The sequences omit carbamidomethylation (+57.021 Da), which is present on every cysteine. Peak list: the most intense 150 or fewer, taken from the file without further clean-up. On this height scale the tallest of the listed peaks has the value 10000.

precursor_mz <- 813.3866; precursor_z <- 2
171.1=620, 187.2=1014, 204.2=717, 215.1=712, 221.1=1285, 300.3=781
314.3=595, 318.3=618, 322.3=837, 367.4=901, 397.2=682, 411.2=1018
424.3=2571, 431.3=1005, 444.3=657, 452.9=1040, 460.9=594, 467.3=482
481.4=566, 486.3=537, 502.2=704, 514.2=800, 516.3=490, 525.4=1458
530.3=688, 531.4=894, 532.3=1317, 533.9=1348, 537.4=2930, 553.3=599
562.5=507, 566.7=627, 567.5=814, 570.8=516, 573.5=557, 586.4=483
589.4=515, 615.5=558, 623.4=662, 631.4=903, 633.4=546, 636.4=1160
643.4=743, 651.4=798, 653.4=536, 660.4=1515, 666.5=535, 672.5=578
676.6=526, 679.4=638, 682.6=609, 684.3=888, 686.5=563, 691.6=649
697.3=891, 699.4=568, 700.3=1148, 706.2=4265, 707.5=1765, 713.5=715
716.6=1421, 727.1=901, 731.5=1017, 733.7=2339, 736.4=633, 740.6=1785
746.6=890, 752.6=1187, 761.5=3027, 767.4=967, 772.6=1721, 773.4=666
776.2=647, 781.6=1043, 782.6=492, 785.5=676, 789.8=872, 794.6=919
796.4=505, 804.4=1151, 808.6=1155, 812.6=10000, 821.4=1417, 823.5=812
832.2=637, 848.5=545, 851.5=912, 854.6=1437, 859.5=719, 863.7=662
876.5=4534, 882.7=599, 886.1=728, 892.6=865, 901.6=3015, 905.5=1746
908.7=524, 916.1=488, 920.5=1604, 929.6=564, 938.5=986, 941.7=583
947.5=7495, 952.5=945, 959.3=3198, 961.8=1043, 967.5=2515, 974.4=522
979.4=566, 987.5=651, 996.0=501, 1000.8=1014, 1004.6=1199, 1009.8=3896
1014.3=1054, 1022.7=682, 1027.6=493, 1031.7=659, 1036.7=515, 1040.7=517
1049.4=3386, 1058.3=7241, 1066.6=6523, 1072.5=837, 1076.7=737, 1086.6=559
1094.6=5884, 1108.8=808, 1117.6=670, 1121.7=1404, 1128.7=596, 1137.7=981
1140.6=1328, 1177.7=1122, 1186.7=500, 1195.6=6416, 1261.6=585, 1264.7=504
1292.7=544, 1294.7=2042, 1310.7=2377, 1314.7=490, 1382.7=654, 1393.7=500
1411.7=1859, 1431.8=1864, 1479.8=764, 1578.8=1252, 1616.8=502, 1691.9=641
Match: DVTDTFADTESGVIR
Conf.: confident
PTMs: none
Chemical formula: C68H108N18O28
Precursor error: +0.4 ppm
Bonds covered: 10 of 14
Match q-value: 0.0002
Neutral mass: 1624.759 Da
Order taken from the database: D1-V2, G12-R15
Labelled peaks: 187.2 is a2, 215.1 is b2, 431.3 is b4, 444.3 is y4, 514.2 is b5-H2O, 531.4 is y5, 532.3 is b5, 589.4 is y11-H2O 2+, 660.4 is y6, 679.4 is b6, 761.5 is y7, 804.4 is parent-H2O 2+, 876.5 is y8, 929.6 is y9-H2O, 938.5 is a9, 947.5 is y9, 1094.6 is y10, 1195.6 is y11, 1292.7 is y12-H2O, 1310.7 is y12, 1393.7 is y13-H2O, 1411.7 is y13

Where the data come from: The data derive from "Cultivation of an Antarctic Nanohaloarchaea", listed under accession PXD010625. Sample details: run type: fraction series; organism: Candidatus Nanohaloarchaeum antarcticus with Halorubrum lacusprofundi (enrichment co-culture); material: cells (whole cell protein extract); extract: SDS-PAGE gel slice, in-gel trypsin digest; fraction: gel slice 95-175 kDa. Peptides were generated by digestion with trypsin. Spectrometer: Orbitrap Fusion Lumos. Fragments were measured at unit resolution, so match them within 0.5 m/z.